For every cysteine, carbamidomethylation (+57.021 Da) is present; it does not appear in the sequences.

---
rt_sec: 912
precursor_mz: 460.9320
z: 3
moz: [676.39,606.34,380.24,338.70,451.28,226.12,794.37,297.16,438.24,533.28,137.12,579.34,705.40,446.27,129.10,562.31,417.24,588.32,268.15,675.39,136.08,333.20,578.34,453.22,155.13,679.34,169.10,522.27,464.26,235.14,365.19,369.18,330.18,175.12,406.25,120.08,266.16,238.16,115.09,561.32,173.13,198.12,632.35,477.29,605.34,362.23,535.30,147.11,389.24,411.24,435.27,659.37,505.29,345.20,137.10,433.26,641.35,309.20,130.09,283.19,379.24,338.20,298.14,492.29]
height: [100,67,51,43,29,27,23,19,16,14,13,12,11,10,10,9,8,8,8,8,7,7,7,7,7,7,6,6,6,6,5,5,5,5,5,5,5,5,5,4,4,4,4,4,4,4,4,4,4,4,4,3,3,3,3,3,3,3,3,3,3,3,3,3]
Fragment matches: y1-H2O (137.12); y1 (155.13); int(PA) (169.10); int(PQ-CO) (198.12); int(PQ) (226.12); b2 (238.16); y2-NH3 (266.16); b5²⁺ (268.15); y2 (283.19); int(PQA) (297.16); int(AEP) (298.14); b3 (309.20); y6-NH3²⁺ (330.18); y6²⁺ (338.70); y3-H2O (362.23); int(AEPA) (369.18); y3 (380.24); y4-H2O (433.26); b4 (438.24); y4 (451.28); int(PQAPQ) (522.27); b5 (535.30); y5-NH3 (562.31); a6 (578.34); y5 (579.34); b6-H2O (588.32); b6 (606.34); y6 (676.39); b7 (705.40)
Proposed sequence: TK[Label:13C(6)15N(2)]AEPAVPQAPQK[Label:13C(6)15N(2)]
Probability correct: 0.99
Molecular formula: C48[13C]12H101N13[15N]4O19
Calculated monoisotopic mass: 1379.7744 Da
Bond coverage: 11 of 12
Taxon: Homo sapiens
Order taken from the database: T1-K2

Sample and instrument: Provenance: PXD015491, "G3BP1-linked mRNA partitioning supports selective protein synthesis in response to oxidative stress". Organism: Homo sapiens. Experimental condition: strain: PC-3; material: cells; extract: streptavidin pull-down of APEX-biotinylated proteins; silac mix: light empty-vector APEX control and heavy APEX-G3BP1. Enzyme: trypsin. These are HCD spectra acquired on Orbitrap Fusion Lumos.